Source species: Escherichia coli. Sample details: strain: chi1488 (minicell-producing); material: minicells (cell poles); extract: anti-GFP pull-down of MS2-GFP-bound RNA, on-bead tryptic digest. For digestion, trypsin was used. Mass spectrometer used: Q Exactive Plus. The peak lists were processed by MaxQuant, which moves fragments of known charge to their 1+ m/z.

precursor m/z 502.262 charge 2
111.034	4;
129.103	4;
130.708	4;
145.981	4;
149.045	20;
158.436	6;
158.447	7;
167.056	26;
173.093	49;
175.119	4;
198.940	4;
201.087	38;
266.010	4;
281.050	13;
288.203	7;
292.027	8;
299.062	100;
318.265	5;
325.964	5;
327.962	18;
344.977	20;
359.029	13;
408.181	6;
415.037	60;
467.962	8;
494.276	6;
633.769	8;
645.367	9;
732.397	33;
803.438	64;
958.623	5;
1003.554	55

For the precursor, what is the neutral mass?
Evaluating 2 × (m/z − 1.00728) gives 1002.509 Da.

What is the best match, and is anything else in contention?
AEASTLQQR
Assignment confidence: 98%

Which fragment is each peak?
175.119,y1
645.367,y5
732.397,y6
803.438,y7
201.087,b2
173.093,a2

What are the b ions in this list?
b2.

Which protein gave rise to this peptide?
Endolytic peptidoglycan transglycosylase RlpA (rlpA, Q8XBQ1), residues 339 to 347.